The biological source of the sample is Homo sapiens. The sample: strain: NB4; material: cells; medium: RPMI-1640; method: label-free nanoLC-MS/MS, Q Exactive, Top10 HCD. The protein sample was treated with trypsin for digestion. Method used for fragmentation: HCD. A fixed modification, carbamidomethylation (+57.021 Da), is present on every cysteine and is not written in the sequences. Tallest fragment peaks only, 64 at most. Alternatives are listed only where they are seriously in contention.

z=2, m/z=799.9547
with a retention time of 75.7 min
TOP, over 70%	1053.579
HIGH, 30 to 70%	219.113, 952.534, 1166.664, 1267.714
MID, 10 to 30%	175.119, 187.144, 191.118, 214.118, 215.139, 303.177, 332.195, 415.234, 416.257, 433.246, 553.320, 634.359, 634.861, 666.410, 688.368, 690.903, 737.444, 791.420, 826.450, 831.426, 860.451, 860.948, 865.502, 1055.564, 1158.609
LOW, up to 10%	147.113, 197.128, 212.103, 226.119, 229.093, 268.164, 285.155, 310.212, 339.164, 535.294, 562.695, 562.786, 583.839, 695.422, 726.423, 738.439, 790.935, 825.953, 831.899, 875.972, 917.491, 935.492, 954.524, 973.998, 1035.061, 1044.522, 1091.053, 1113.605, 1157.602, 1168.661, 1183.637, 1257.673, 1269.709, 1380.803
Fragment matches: 175.119 is y_1; 303.177 is y_2; 416.257 is y_3; 553.320 is y_4; 666.410 is y_5; 737.444 is y_6; 865.502 is y_7; 952.534 is y_8; 1053.579 is y_9; 1166.664 is y_10; 583.839 is y_10²⁺; 1267.714 is y_11; 634.359 is y_11²⁺; 1380.803 is y_12; 690.903 is y_12²⁺; 726.423 is y_13²⁺; 219.113 is b_2; 332.195 is b_3; 433.246 is b_4; 1183.637 is b_11; 935.492 is y_8-NH3; 415.234 is b_4-H2O; 191.118 is a_2; 187.144 is int. LT-CO; 197.128 is int. LT-H2O; 215.139 is int. LT; 634.861 is y_11²⁺ isotope
Candidate peptides:
* FALTLTSQALHIQR (99%)
Precursor error: +0.5 ppm
Intensity explained: 68%
Backbone bonds with an ion: 13 of 13
Source protein: Sphingosine kinase 2 (SPHK2, Q9NRA0)
Residues: 65-78
Species: Homo sapiens
Measured neutral mass: 1597.895 Da
Residues the ladder does not order: none